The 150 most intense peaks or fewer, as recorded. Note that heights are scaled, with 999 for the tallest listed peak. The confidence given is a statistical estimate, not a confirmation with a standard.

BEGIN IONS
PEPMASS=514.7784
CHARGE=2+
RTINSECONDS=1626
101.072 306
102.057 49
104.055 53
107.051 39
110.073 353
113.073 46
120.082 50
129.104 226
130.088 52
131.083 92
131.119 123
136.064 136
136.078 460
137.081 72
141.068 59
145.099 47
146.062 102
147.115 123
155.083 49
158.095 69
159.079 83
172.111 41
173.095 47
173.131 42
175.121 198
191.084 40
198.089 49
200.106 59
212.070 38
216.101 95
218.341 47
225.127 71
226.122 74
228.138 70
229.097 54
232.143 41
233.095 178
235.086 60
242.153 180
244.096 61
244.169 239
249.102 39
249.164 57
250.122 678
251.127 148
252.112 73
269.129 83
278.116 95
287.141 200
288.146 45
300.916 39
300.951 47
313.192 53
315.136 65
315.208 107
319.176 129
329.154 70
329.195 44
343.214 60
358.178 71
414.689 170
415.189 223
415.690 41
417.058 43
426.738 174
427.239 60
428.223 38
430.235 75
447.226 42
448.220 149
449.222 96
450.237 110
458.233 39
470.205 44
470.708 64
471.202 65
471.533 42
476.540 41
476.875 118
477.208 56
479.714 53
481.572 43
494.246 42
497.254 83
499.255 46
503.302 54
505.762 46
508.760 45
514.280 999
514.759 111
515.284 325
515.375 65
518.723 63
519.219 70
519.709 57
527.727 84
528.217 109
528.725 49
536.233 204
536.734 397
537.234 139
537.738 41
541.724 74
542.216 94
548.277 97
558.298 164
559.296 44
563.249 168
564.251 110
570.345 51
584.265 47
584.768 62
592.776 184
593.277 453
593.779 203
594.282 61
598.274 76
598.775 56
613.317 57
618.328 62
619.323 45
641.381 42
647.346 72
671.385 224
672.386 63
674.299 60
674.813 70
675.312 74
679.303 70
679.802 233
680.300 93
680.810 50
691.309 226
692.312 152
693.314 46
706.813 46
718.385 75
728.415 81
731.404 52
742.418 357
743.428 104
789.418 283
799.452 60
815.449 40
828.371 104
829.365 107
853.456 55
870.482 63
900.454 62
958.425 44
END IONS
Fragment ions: y1+ 147.115 | y2+ 244.169 | y3+ 315.208 | y4+ 430.235 | y5+ 558.298 | y6+ 671.385 | y7+ 742.418 | y8+ 870.482 | b2+ 159.079 | b3+ 287.141 | b4+ 358.178 | y1-H2O+ 129.104 | y1-NH3+ 130.088 | y8-NH3+ 853.456 | y8-H2O++ 426.738 | b2-H2O+ 141.068 | b3-H2O+ 269.129 | a2+ 131.083 | immonium Q 101.072 | b3+ 13C 288.146 | y8-H2O++ 13C 427.239 | y6+ 13C 672.386
First choice: ASQALQDAPK
Reliability: secure
Not ruled out: n/a
Calculated mass: 1027.5298 Da; Precursor error: +12.1 ppm; Share of listed intensity explained: 18%; Bonds covered: 8 of 9; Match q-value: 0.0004; Observed mass: 1027.542 Da; Peptide ends: one end was not made by the enzyme

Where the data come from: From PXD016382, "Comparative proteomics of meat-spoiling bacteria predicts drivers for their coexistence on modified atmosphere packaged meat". Experimental condition: material: bacterial cells; medium: meat simulation medium; time: exponential growth phase. The proteins underwent trypsin digestion. These are HCD spectra acquired on Q Exactive HF-X.